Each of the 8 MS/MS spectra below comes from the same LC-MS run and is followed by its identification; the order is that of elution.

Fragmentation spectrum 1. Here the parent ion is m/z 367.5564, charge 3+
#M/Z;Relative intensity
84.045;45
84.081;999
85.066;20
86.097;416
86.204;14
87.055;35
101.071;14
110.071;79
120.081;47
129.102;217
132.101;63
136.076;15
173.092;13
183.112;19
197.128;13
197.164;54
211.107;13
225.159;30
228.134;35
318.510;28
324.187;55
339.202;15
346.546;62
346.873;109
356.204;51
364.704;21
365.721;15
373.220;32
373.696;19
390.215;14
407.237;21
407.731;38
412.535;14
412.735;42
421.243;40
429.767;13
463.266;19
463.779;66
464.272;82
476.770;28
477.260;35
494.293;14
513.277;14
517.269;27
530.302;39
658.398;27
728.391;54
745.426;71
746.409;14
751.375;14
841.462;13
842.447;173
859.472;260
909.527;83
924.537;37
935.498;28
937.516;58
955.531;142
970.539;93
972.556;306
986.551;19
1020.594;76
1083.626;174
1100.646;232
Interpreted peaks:
y1 +L 132.10
y4 +RNQ 530.30
y5 +K 658.40
y6 +S 745.43
y6^2+ 373.22
y7 +N 859.47
y8 +L 972.56
y4-NH3 513.28
y6-NH3 728.39
y6-NH3^2+ 364.70
y7-H2O 841.46
y7-NH3 842.45
y8-NH3 955.53
b2-NH3 225.16
b3-NH3 339.20
b7-NH3^2+ 412.74
b8-NH3^2+ 476.77
prec 1100.65
immonium Q-NH3 84.05
immonium K-NH3 84.08
immonium L/I 86.10
immonium N 87.06
immonium Q 101.07
First choice: KLNSKRNQL
Chance of being right: 99%
Calculated monoisotopic mass: 1099.6462 Da; Matched intensity: 62%; Protein match: Protein KIBRA (WWC1, Q8IX03); Location: 397-405

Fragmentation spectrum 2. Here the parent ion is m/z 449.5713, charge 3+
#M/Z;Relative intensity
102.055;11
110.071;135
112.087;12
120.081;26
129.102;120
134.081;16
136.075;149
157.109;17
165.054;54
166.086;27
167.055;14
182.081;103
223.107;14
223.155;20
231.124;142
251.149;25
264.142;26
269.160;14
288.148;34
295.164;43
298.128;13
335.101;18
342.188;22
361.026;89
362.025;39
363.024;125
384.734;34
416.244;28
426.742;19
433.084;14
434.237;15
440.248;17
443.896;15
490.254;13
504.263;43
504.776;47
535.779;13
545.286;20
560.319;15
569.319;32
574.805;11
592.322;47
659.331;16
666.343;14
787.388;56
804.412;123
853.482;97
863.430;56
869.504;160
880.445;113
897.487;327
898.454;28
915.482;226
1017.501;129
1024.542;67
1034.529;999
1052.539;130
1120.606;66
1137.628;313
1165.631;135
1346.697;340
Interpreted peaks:
y1 +Y 182.08
y2 +I 295.16
y4 +KH 560.32
b2 +RM 288.15
b3 +K 416.24
b4 +E 545.29
b5 +N 659.33
b6 +Q 787.39
b7 +K 915.48
b8 +H 1052.54
b9 +I 1165.63
b4-H2O^2+ 264.14
b7-NH3 898.45
b8-H2O 1034.53
b9-NH3^2+ 574.81
a8 1024.54
a9 1137.63
prec-NH3^3+ 443.90
prec 1346.70
int. HI-CO 223.16
int. HI 251.15
immonium E 102.06
immonium H 110.07
immonium R-NH3 112.09
immonium Y 136.08
First choice: RMKENQKHIY
Chance of being right: 99%
Calculated monoisotopic mass: 1345.6925 Da; Matched intensity: 58%; Protein match: Heat shock protein HSP 90-alpha (HSP90AA1, P07900); Location: 483-492

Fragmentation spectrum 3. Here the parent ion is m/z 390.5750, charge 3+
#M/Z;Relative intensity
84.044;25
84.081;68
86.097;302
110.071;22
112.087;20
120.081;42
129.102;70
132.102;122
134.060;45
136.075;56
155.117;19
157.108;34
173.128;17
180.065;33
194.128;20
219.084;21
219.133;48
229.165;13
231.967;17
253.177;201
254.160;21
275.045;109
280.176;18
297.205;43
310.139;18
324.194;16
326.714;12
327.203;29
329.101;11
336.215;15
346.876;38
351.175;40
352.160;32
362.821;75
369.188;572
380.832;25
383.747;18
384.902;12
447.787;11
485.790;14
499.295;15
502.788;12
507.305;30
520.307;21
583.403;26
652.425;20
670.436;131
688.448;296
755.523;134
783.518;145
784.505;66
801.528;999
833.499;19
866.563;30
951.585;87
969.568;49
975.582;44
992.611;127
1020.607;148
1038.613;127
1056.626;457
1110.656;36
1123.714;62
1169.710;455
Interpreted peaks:
y1 +L 132.10
y2 +S 219.13
y7 801.53
y9^2+ +PD 507.31
b2 +RP 254.16
b3 +D 369.19
b7^2+ 447.79
b8 +G 951.59
b9 +S 1038.61
y7-H2O 783.52
y7-NH3 784.51
b3-H2O 351.18
b3-NH3 352.16
b9-H2O 1020.61
prec-NH3^3+ 384.90
prec 1169.71
immonium K-NH3 84.08
immonium L/I 86.10
immonium R-NH3 112.09
First choice: RPDKRKLGSL
Chance of being right: 99%
Calculated monoisotopic mass: 1168.7040 Da; Matched intensity: 56%; Protein match: Sec1 family domain-containing protein 2 (SCFD2, Q8WU76); Location: 191-200

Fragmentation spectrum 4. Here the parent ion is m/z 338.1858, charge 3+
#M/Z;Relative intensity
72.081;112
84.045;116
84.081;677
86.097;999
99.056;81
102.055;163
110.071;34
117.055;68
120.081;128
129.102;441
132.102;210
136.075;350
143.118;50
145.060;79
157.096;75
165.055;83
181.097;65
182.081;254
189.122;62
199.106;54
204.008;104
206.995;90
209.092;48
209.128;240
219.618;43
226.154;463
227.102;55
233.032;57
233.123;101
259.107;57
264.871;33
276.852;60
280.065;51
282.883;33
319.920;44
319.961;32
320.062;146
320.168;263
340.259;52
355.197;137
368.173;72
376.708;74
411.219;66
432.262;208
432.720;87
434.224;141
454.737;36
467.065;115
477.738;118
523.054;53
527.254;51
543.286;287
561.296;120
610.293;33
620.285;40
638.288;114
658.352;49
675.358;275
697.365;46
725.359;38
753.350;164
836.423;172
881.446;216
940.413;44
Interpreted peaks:
y1 +L 132.10
y2 +G 189.12
y4 +RS 432.26
y5 +E 561.30
y6 +P 658.35
b2 +KP 226.15
b3 +E 355.20
b8 881.45
y5-H2O 543.29
b2-NH3 209.13
int. PERSG 527.25
immonium E-H2O 84.05
immonium K-NH3 84.08
immonium L/I 86.10
immonium E 102.06
First choice: KPEPERSGL
Chance of being right: 99%
Calculated monoisotopic mass: 1011.5349 Da; Matched intensity: 45%; Protein match: Pre-mRNA-processing factor 40 homolog B (PRPF40B, Q6NWY9); Location: 263-271

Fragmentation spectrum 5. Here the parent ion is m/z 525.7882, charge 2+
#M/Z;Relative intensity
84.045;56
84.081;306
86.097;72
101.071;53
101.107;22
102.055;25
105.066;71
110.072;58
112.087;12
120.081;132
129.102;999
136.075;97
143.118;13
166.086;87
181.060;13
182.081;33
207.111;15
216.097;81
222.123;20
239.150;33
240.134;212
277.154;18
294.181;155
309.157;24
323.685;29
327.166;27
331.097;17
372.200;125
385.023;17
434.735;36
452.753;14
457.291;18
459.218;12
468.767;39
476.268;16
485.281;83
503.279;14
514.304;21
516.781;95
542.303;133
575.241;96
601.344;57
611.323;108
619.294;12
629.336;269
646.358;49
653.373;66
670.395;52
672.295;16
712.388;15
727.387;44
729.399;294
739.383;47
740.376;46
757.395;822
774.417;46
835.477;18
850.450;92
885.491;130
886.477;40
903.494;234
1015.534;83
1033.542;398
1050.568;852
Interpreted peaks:
y1 +F 166.09
y2 +K 294.18
y7 835.48
b2 +SQ 216.10
b3 +R 372.20
b4 +L 485.28
b5 +G 542.30
b6 +S 629.34
b7 +Q 757.40
b8 +K 885.49
y2-NH3 277.15
b6-H2O 611.32
b7-H2O 739.38
b8-NH3^2+ 434.74
a4 457.29
a6 601.34
a7 729.40
prec-H2O^2+ 516.78
prec 1050.57
immonium Q-NH3 84.05
immonium K-NH3 84.08
immonium L/I 86.10
immonium Q 101.07
immonium K 101.11
immonium R-NH3 112.09
immonium F 120.08
First choice: SQRLGSQKF
Chance of being right: 99%
Calculated monoisotopic mass: 1049.5618 Da; Matched intensity: 57%; Protein match: Metaxin-1 (MTX1, Q13505); Location: 331-339

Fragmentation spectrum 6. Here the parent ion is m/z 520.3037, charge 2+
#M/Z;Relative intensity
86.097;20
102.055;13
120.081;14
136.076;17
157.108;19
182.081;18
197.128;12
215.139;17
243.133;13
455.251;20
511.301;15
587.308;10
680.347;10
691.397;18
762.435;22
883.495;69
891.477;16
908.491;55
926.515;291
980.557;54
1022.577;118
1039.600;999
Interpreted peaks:
y8 883.50
b8 908.49
y2-H2O 243.13
b6-NH3 691.40
b7-NH3 762.44
b8-NH3 891.48
prec-H2O^2+ 511.30
prec 1039.60
immonium L/I 86.10
immonium E 102.06
First choice: RPQIRGAEL
Chance of being right: 90%
Calculated monoisotopic mass: 1038.5934 Da; Matched intensity: 67%; Protein match: Unconventional myosin-Va (MYO5A, Q9Y4I1); Location: 1193-1201

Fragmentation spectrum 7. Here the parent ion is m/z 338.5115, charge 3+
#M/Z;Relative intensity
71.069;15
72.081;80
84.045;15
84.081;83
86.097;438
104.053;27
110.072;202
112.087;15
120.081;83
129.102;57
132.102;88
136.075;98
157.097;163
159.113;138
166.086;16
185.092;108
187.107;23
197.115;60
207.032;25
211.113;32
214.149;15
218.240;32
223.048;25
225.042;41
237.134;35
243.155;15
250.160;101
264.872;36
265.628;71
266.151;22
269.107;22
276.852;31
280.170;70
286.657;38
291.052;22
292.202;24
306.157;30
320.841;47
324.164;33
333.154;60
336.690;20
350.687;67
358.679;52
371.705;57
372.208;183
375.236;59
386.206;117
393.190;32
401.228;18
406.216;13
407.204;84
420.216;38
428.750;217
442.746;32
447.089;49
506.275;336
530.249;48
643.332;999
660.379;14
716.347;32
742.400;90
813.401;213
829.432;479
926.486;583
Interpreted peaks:
y1 +L 132.10
y3 +RS 375.24
y4 +M 506.28
y5 +H 643.33
y6 +V 742.40
y6^2+ 371.71
y7 +S 829.43
y8 +P 926.49
b2 +SP 185.09
y7-H2O^2+ 406.22
a2 157.10
int. SV-CO 159.11
int. SV 187.11
int. VH 237.13
int. HM 269.11
int. SVH-H2O 306.16
int. SVH 324.16
immonium V 72.08
immonium L/I 86.10
immonium M 104.05
immonium H 110.07
immonium R-NH3 112.09
First choice: SPSVHMRSL
Chance of being right: 99%
Calculated monoisotopic mass: 1012.5124 Da; Matched intensity: 63%; Protein match: Ciliogenesis and planar polarity effector 1 (CPLANE1, Q9H799); Location: 430-438

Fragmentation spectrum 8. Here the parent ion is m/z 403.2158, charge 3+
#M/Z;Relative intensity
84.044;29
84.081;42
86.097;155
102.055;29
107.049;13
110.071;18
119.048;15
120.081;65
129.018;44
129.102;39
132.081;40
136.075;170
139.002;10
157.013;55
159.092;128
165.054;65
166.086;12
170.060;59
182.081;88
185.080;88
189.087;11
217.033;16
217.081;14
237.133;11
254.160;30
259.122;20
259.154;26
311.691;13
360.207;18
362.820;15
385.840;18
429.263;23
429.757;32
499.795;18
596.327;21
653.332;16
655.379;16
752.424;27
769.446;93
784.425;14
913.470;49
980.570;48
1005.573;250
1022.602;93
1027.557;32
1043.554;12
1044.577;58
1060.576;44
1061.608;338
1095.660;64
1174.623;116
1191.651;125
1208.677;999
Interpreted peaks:
y1 +Y 182.08
b5 655.38
b6 +E 784.43
b7 +E 913.47
immonium E-H2O 84.04
immonium K-NH3 84.08
immonium L/I 86.10
immonium E 102.06
immonium Y 136.08
First choice: RQKELEEIY
Chance of being right: 90%
Calculated monoisotopic mass: 1206.6245 Da; Matched intensity: 15%

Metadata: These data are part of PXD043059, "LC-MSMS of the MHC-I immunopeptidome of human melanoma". The material is from Homo sapiens. Conditions of this sample: extract: MHC class I immunoprecipitated peptides. The peptides were measured without protease digestion. Acquisition was done on orbitrap.